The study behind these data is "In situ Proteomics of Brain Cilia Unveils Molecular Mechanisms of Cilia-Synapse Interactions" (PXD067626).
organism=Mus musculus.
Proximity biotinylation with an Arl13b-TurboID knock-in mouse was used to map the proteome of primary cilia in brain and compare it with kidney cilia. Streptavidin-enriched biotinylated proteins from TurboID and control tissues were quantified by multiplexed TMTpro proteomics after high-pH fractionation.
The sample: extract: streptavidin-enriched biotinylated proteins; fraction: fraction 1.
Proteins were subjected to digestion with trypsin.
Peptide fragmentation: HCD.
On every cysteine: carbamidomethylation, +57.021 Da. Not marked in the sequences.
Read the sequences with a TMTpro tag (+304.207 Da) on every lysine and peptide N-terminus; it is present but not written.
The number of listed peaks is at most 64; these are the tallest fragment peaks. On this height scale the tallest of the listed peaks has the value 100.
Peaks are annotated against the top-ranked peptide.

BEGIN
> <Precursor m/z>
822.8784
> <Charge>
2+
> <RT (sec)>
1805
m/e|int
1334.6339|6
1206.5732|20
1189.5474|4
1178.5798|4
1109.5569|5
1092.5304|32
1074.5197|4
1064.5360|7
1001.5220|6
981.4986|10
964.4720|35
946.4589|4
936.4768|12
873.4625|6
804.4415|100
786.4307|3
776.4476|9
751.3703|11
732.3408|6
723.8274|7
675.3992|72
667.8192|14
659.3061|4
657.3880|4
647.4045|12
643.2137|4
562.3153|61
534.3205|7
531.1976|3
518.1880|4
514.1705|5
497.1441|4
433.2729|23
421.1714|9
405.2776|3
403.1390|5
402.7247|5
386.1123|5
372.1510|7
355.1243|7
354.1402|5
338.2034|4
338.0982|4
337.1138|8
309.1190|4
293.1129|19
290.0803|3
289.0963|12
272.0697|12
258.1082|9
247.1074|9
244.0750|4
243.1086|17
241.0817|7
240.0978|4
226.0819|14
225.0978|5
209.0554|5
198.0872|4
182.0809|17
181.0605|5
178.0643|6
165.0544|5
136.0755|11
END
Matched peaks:
182.0809: y1
433.2729: b1
562.3153: b2
675.3992: b3
804.4415: b4
964.4720: b5
1092.5304: b6
1206.5732: b7
1334.6339: b8
293.1129: y2-H2O
421.1714: y3-H2O
657.3880: b3-H2O
786.4307: b4-H2O
946.4589: b5-H2O
1074.5197: b6-H2O
1189.5474: b7-NH3
405.2776: a1
534.3205: a2
647.4045: a3
776.4476: a4
936.4768: a5
1064.5360: a6
1178.5798: a7
240.0978: internal QE-H2O
243.1086: internal QN
258.1082: internal QE
272.0697: internal EC-H2O
289.0963: internal CQ
290.0803: internal EC
354.1402: internal NQE-H2O
372.1510: internal NQE
403.1390: internal CQN
531.1976: internal CQNQ
136.0755: imm(Y)
Assignment: QEIECQNQEY (confident)
Modified residues: only the fixed ones
Formula: C62[13C]7H106N16[15N]2O26S
Precursor error: +0.0 ppm
Matched intensity: 75%
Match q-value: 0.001
Protein: Keratin, type I cytoskeletal 9 (KRT9, P35527)
Protein positions: 428-437
Species: Homo sapiens
Residues whose order the peaks leave open: none